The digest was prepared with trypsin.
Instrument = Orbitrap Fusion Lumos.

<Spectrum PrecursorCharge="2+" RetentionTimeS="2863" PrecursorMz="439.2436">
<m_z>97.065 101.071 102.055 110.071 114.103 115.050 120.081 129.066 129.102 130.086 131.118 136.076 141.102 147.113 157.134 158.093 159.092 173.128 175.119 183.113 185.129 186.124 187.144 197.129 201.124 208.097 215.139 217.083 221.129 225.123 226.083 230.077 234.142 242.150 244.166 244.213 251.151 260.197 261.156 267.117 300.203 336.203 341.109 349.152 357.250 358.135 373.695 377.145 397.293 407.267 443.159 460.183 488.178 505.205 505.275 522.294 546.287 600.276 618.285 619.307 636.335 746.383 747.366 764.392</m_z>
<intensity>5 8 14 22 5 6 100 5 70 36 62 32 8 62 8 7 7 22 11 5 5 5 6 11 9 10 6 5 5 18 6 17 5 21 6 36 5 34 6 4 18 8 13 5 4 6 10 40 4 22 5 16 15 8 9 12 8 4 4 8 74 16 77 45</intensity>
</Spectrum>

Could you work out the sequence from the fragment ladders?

The precursor appears at m/z 439.2436 with charge 2+; its neutral mass is 876.473 Da.

Beginning at water plus a proton (19.018), read the y ions from the C-terminus:
y1 147.113: +128.095 = K
y2 260.197: +113.084 = L/I
y3 407.267: +147.070 = F
y4 522.294: +115.027 = D
y5 636.335: +114.041 = N
y6 764.392: +128.057 = Q
Gap between the last y ion and the whole peptide (MH+): 113.09 = L/I

The b series is read from the N-terminus and starts from a proton (1.007):
b2 242.150: +241.143 = a gap, perhaps L/I + Q
b? 618.285: +376.135 = a stretch of undetermined residues
MH+ minus water minus the last b ion: 241.18 = a gap, perhaps K + L/I

This spectrum was matched to LQNDFLK, which has a computed mass of 876.471 Da. These steps cannot tell L from I.

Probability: 99%
Interpreted peaks: 101.071 (imm. Q); 120.081 (imm. F); 129.102 (y1-18); 130.086 (y1-17); 147.113 (y1); 225.123 (b2-17); 230.077 (ND internal); 242.150 (b2); 260.197 (y2); 358.135 (QND internal); 373.695 (y6-18(2+)); 377.145 (NDF internal); 407.267 (y3); 505.205 (QNDF internal); 522.294 (y4); 600.276 (b5-18); 618.285 (b5); 619.307 (y5-17); 636.335 (y5); 746.383 (y6-18); 747.366 (y6-17); 764.392 (y6)